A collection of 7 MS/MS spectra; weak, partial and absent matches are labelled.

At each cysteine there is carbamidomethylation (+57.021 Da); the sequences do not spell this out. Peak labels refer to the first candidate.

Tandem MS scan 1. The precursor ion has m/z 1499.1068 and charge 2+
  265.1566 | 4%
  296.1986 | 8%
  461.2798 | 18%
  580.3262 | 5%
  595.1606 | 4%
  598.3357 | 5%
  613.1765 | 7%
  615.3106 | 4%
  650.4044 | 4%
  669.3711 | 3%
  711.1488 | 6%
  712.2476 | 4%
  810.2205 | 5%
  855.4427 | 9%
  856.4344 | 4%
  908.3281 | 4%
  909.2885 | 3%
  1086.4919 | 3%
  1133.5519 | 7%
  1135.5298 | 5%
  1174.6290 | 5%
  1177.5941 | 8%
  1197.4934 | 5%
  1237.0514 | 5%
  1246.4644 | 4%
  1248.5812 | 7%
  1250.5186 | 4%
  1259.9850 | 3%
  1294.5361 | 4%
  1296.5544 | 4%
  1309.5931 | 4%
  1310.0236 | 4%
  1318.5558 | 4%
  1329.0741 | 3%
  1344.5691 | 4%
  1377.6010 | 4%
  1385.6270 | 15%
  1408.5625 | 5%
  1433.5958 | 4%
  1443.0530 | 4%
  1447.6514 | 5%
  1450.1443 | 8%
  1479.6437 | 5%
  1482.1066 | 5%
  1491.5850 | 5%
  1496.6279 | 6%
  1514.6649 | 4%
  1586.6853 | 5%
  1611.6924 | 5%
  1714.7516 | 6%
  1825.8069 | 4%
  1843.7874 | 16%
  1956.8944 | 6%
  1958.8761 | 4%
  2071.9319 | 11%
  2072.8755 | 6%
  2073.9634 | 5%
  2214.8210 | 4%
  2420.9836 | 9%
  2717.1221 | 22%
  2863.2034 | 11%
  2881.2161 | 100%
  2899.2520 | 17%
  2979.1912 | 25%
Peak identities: y(2) at 265.16; y(4) at 461.28; y(5) at 598.34; y(6) at 669.37; y(8) at 855.44; y(10) at 1133.55; y(11) at 1248.58; y(12) at 1385.63; y(13) at 1514.66; y(15) at 1714.75; y(16) at 1843.79; y(17) at 1956.89; y(18) at 2071.93; y(20) 2+ at 1135.53; y(24) 2+ at 1377.60; y(16)-H2O at 1825.81; b(6)-NH3 at 711.15; b(7)-NH3 at 810.22; b(8)-NH3 at 909.29; b(22)-H2O 2+ at 1259.99; p-H3PO4 2+ at 1450.14; internal PVV at 296.20
Best candidate: QDS(ph)DSDVVDIEEAEHDFMGEAHPVVF (confidence 50%); else QDSDS(ph)DVVDIEEAEHDFMGEAHPVVF (confidence 45%)

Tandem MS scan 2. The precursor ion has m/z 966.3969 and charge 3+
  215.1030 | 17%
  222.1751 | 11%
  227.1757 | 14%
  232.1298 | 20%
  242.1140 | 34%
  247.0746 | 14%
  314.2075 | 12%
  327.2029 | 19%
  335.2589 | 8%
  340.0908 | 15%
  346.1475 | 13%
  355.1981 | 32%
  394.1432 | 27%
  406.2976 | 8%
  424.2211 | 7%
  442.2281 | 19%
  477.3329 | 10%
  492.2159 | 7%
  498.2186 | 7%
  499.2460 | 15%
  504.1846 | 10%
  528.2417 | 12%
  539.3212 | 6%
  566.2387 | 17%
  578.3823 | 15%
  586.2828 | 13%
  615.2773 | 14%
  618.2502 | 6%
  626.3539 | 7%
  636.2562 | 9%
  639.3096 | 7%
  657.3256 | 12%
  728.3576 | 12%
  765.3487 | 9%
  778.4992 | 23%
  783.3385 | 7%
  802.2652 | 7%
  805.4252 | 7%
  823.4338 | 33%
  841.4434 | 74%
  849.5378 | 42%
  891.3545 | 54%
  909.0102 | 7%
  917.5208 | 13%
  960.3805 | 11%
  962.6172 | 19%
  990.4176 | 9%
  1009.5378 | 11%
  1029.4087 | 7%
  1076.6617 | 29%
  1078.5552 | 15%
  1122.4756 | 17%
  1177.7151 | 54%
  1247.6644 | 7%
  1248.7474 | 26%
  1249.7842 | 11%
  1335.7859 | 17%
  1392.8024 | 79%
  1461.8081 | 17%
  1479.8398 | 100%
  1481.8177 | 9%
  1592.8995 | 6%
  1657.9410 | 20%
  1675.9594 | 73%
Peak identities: y(2) at 232.13; b(2) at 227.18; b(3) at 314.21; b(6) at 539.32; b(7) at 626.35; b(10) at 841.44; b(12) at 1009.54; y(2)-NH3 at 215.10; b(10)-H2O at 823.43; b(13)-H3PO4 at 1078.56; p-NH3 3+ at 960.38
Best candidate: LLSPAGSSGAPAS(ph)PACSS(ph)PPSSEFM(ox)DVN isolated at M+1 (confidence 30%); else LLSPAGSSGAPASPACSS(ph)PPSS(ph)EFM(ox)DVN isolated at M+1 (confidence 10%); else LLSPAGSSGAPAS(ph)PACSSPPSS(ph)EFM(ox)DVN isolated at M+1 (confidence 10%); else LLSPAGSSGAPASPACSS(ph)PPS(ph)SEFM(ox)DVN isolated at M+1 (confidence 10%)

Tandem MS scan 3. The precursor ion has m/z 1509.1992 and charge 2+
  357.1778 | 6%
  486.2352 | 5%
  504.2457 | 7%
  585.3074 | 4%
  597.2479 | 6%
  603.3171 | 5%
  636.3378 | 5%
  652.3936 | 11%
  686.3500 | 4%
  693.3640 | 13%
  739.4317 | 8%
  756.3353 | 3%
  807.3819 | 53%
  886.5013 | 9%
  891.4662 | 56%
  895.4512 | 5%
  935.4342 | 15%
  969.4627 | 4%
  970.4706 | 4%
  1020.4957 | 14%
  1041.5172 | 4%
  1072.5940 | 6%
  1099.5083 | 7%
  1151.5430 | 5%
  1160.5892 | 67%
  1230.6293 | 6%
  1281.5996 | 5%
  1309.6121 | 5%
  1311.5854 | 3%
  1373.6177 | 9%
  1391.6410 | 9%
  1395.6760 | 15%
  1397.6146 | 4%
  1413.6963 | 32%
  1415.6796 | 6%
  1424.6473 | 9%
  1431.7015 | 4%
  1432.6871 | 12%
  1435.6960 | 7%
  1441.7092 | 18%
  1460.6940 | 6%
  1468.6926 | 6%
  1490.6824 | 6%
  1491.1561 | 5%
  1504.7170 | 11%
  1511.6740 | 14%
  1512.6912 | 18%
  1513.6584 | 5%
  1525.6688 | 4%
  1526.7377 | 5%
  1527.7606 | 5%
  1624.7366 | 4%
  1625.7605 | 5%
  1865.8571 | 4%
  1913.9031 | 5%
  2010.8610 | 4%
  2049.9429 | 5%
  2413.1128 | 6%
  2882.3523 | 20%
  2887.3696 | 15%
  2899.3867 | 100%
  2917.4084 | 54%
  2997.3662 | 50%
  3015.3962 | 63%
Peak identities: y(4) at 597.25; y(6) at 807.38; y(7) at 935.43; y(9) at 1160.59; y(12) at 1511.67; y(12) 2+ at 756.34; y(13) at 1624.74; y(16) at 2010.86; y(20) at 2413.11; b(3) at 357.18; b(4) at 504.25; b(5) at 603.32; b(12) at 1391.64; b(13) at 1504.72; y(11)-NH3 at 1397.61; y(12)-H3PO4 at 1413.70; b(4)-H2O at 486.24; b(5)-H2O at 585.31; b(6)-H2O at 686.35; b(12)-H2O at 1373.62; b(22)-NH3 2+ at 1281.60; p at 3015.40
Best candidate: ELNFVTDSVEQELPSS(ph)PKQPICFDR isolated at M+2 (confidence 85%)

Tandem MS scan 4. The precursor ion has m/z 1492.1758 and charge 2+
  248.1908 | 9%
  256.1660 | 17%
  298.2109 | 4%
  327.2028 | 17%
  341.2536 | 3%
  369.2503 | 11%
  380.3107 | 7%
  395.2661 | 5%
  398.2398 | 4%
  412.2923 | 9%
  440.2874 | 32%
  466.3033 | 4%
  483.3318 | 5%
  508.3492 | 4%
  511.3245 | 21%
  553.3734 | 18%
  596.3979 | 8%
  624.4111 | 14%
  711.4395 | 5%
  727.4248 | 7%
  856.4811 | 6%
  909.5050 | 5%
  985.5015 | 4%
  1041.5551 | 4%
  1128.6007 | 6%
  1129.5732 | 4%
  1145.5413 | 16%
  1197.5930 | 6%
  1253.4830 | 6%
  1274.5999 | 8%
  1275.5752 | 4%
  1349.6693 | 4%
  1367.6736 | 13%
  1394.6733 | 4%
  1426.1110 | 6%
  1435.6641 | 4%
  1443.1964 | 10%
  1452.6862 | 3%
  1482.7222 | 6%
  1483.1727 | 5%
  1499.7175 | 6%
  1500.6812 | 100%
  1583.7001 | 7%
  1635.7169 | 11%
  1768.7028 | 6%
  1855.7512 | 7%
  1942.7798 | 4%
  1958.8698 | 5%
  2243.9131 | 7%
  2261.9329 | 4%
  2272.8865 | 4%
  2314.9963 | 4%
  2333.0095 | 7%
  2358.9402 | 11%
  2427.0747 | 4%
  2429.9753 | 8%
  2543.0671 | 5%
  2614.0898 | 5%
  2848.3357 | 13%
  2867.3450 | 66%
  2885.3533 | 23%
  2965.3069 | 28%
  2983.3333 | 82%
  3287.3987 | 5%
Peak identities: y(14) at 1768.70; y(15) at 1855.75; y(16) at 1942.78; y(19) at 2272.89; b(3) at 256.17; b(4) at 369.25; b(5) at 440.29; b(6) at 553.37; b(7) at 624.41; b(8) at 711.44; b(11) at 1041.56; b(12) at 1128.60; b(10)-H2O at 909.51; b(13)-H2O at 1197.59; b(16)-H2O at 1482.72; a(4) at 341.25; a(5) at 412.29; p-H2O 2+ at 1483.17; p at 2983.33; internal LAL at 298.21; internal AALA at 327.20
Best candidate: LAALALASSENSSSTPEECEEM(ox)SEKPK(lac) (confidence 25%); else LAALALASSENSSSTPEECEEM(ox)SEK(lac)PK (confidence 10%)

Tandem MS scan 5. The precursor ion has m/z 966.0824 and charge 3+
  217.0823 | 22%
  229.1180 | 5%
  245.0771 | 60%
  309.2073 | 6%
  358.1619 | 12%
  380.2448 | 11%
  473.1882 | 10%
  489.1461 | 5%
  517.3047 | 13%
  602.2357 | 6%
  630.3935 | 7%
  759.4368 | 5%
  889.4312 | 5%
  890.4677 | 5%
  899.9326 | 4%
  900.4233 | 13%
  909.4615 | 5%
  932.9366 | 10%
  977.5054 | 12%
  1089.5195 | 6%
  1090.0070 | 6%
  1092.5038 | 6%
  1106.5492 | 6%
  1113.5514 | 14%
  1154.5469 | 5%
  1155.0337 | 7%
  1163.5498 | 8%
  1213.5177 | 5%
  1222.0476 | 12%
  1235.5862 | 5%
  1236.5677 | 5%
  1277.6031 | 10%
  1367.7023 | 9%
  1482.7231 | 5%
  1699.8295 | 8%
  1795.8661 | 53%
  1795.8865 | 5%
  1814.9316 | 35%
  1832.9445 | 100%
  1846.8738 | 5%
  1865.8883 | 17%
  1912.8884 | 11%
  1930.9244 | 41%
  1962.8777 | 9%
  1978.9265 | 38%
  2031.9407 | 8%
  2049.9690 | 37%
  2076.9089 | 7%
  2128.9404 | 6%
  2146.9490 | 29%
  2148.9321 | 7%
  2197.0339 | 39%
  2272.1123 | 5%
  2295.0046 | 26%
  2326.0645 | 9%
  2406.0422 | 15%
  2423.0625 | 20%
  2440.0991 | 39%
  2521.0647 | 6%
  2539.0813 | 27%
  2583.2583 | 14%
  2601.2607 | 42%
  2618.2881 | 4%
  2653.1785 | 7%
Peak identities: y(17) at 1962.88; y(18) at 2076.91; y(20) at 2295.00; y(22) at 2539.08; b(2) at 245.08; b(3) at 358.16; b(4) at 473.19; b(5) at 602.24; y(21)-H2O at 2406.04; a(2) at 217.08
Best candidate: DEIDEFANSPSEDK(lac)EESM(ox)EIHATGK (confidence 35%)

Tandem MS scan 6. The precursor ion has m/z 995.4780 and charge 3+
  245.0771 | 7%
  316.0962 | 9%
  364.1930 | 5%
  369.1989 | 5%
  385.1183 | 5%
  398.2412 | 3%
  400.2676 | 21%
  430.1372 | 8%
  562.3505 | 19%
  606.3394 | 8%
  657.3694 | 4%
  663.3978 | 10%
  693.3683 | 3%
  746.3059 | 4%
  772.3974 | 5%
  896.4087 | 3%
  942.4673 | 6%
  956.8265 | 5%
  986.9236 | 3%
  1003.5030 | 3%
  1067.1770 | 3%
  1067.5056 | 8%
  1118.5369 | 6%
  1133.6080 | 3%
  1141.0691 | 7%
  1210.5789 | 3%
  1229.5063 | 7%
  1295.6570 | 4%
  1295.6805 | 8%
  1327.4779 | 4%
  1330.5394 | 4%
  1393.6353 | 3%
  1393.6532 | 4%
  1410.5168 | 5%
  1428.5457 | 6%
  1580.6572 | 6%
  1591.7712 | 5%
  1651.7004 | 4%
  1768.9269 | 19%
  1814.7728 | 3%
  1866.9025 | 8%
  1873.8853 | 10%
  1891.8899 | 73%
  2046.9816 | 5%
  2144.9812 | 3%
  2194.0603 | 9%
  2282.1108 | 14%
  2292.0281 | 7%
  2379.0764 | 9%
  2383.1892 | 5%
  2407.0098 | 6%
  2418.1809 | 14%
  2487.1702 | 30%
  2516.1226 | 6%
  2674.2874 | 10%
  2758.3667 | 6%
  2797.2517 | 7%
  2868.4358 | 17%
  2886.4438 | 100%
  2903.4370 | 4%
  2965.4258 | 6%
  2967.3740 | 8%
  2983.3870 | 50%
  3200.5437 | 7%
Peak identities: y(3) at 400.27; y(5) 2+ at 369.20; y(11) at 1393.65; y(16) at 1866.90; y(18) at 2144.98; y(19) at 2292.03; y(20) at 2379.08; y(21) at 2516.12; b(4) at 398.24; b(6) at 606.34; b(7) at 693.37; b(9) at 1003.50; b(10) at 1118.54; b(15) at 1591.77; y(11)-H3PO4 at 1295.68; y(16)-H3PO4 at 1768.93; y(17)-H3PO4 2+ at 942.47; y(18)-H3PO4 at 2046.98; y(19)-H3PO4 at 2194.06; y(20)-H3PO4 2+ at 1141.07; y(21)-H3PO4 at 2418.18; y(24)-H3PO4 at 2674.29; b(23)-H3PO4 at 2487.17
Best candidate: VINAAHSFYN(deam)GTTTLPISDEDRT(ph)PRK (confidence 90%)
Error: +1.5 ppm

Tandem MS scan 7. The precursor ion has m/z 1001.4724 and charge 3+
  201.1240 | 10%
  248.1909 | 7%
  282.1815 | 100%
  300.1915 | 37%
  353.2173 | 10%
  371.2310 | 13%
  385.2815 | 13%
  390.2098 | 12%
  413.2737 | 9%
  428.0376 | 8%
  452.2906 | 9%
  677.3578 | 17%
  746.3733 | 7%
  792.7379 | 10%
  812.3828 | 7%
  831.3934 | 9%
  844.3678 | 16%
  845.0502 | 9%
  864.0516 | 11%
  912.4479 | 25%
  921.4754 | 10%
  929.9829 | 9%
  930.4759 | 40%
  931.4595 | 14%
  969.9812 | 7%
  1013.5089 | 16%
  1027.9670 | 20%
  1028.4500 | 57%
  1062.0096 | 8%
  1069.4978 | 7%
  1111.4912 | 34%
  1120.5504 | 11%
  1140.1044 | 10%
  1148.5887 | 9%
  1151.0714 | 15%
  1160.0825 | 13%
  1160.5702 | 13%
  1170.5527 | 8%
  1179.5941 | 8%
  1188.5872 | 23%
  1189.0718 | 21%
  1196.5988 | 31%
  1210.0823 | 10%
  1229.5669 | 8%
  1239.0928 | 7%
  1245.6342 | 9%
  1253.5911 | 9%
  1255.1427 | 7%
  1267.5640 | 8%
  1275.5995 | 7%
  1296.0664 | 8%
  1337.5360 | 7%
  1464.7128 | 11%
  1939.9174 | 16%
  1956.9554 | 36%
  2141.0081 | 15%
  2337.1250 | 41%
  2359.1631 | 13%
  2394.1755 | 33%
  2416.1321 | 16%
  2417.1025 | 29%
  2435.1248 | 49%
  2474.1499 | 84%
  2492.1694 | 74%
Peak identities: y(3) at 390.21; y(6) at 677.36; y(7) at 844.37; y(9) at 1028.45; y(11) at 1337.54; y(17) 2+ at 1027.97; b(3) at 300.19; b(4) at 413.27; y(7)-H3PO4 at 746.37; y(10)-H3PO4 at 1111.49; y(18)-H3PO4 2+ at 1069.50; y(21)-H3PO4 at 2435.12; y(22)-H3PO4 at 2492.17; b(3)-H2O at 282.18; b(5)-H2O at 452.29; b(9)-H2O at 930.48; b(17)-H2O at 1956.96; b(19)-H2O at 2141.01; a(4) at 385.28; internal SL at 201.12; internal SLLG at 371.23
Best candidate: VSLLGPVTT(ph)PEHQLLKT(ph)PSS(ph)SSLSQR (confidence 75%); else VSLLGPVTT(ph)PEHQLLKT(ph)PS(ph)SSSLSQR (confidence 5%)

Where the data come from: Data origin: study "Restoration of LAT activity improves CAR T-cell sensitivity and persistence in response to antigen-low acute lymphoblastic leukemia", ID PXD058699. This one is from Homo sapiens. Digested with trypsin. Spectra were acquired on Q Exactive HF-X. The software merged each recognised isotope cluster into one peak at charge 1.